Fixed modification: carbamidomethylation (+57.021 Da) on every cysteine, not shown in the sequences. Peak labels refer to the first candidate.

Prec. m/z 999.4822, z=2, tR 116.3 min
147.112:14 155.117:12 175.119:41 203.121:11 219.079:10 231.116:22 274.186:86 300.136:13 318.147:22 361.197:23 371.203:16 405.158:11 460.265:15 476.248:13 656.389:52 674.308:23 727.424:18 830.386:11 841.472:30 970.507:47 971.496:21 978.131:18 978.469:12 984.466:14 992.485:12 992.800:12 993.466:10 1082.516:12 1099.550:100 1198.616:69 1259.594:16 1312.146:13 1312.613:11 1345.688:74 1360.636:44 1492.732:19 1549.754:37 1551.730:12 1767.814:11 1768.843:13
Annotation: 175.119 y1 +R | 361.197 y2 +W | 460.265 y3 +V | 656.389 y5 +PV | 727.424 y6 +A | 841.472 y7 +N | 970.507 y8 +E | 1099.550 y9 +E | 1198.616 y10 +V | 1345.688 y11 +F | 231.116 b2 +VM | 318.147 b3 +S | 1082.516 y9-NH3 | 300.136 b3-H2O | 203.121 a2 | 219.079 int MS
Rank 1: VMSMGFFVEENAPVVWR (prob. 99%)
Chemical formula: C92H136N22O24S2 | Calculated monoisotopic mass: 1996.9539 Da | Intensity explained: 55% | Bond coverage: 12 of 16 | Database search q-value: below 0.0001 | From protein: Iron-sulfur cluster carrier protein (BATR1942_19385, A0ABN3ZG69)

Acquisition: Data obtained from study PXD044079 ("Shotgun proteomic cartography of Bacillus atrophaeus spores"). Source species: Bacillus atrophaeus ATCC 9372. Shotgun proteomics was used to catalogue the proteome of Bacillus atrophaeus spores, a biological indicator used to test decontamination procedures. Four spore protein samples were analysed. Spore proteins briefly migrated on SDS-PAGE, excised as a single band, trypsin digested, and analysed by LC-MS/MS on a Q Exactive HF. The digestion used trypsin. Analysis was carried out on Q Exactive HF.